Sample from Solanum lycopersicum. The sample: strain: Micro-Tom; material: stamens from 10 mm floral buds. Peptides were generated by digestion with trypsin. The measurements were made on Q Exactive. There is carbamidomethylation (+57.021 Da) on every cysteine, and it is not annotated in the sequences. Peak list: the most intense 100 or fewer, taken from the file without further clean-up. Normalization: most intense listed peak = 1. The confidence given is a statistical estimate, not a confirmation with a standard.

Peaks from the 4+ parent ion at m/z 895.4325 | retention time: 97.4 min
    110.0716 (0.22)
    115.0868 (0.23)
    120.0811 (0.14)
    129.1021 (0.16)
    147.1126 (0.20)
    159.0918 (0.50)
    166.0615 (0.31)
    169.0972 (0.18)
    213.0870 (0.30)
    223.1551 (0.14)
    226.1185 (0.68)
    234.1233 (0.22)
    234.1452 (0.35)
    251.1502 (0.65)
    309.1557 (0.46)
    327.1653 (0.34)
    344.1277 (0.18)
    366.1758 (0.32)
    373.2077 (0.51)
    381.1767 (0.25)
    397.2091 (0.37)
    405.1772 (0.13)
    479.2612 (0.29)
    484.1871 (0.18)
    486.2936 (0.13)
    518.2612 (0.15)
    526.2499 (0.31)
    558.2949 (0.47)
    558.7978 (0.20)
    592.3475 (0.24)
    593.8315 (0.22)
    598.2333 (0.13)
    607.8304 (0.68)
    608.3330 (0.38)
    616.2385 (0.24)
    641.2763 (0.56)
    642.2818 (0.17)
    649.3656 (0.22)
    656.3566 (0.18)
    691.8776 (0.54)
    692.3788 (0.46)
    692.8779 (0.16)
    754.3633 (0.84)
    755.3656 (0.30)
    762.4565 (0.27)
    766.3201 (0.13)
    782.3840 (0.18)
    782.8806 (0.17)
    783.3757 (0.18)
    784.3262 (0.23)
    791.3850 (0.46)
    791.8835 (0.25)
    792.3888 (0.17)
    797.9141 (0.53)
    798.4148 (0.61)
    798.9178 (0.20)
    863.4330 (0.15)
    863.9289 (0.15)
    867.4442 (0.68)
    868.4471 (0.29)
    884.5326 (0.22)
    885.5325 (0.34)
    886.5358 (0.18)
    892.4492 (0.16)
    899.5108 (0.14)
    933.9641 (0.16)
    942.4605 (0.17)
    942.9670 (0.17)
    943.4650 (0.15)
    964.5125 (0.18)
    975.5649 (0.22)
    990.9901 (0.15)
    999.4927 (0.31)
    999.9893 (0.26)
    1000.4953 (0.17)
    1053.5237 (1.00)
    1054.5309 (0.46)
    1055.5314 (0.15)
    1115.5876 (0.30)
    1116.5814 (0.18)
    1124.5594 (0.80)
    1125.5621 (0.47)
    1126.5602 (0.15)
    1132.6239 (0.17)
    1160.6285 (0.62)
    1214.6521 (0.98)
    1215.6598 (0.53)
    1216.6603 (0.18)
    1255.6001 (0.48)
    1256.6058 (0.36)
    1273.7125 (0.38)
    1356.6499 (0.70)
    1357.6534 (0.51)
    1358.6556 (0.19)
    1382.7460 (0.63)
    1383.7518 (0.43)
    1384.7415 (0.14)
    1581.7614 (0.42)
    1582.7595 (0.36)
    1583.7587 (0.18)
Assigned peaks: 1053.5237 y8, 1214.6521 b11, 754.3633 y6, 1124.5594 y9, 1356.6499 y11, 607.8304 b11^2, 867.4442 y7, 226.1185 int(PQ), 251.1502 b2, 1382.7460 b13, 798.4148 b15^2+i, 641.2763 y5, 691.8776 b13^2, 1215.6598 b11+i, 797.9141 b15^2, 1357.6534 y11+i, 159.0918 immonium W, 1255.6001 y10, 558.2949 b10^2, 1125.5621 y9+i, 692.3788 b13^2+i, 791.3850 y13^2, 1054.5309 y8+i, 309.1557 int(PQT-H2O), 1383.7518 b13+i, 1581.7614 y13, 608.3330 b11^2+i, 397.2091 y3, 1582.7595 y13+i, 1256.6058 y10+i, 234.1452 y2, 327.1653 int(PQT), 366.1758 b3, 999.4927 b19^2, 526.2499 y4, 213.0870 int(PD), 1115.5876 b10, 755.3656 y6+i, 479.2612 b4, 868.4471 y7+i, 762.4565 b7, 999.9893 b19^2+i, 791.8835 y13^2+i, 381.1767 int(PAPD), 592.3475 b5, 616.2385 int(PDMGTN), 649.3656 b6, 110.0716 immonium H, 798.9178 b15^2+2i, 558.7978 b10^2+i, 147.1126 y1, 1358.6556 y11+2i, 656.3566 b12^2, 1583.7587 y13+2i, 1216.6603 b11+2i, 1116.5814 b10+i, 169.0972 int(PA), 782.3840 y13-H2O^2, 344.1277 int(PDM), 783.3757 y13-H2O^2+2i, 792.3888 y13^2+2i, 642.2818 y5+i, 942.9670 b18^2+i, 782.8806 y13-H2O^2+i, 942.4605 b18^2, 1000.4953 b19^2+2i, 692.8779 b13^2+2i, 129.1021 y1-H2O, 518.2612 y8-H2O^2, 1055.5314 y8+2i, 943.4650 b18^2+2i, 1126.5602 y9+2i, 863.9289 b16^2+i, 863.4330 b16^2, 223.1551 a2, 899.5108 b8
Suggested sequence: IHDLIGIHTDVPAPDMGTNPQTMAWILDEYSK 90%
Modified residues: none; Error: -5.9 ppm; Share of listed intensity explained: 83%; Measured neutral mass: 3577.701 Da; Stretches of unproven order: I1-H2, T9-D10, P14-D15, G17-T18, P20-Q21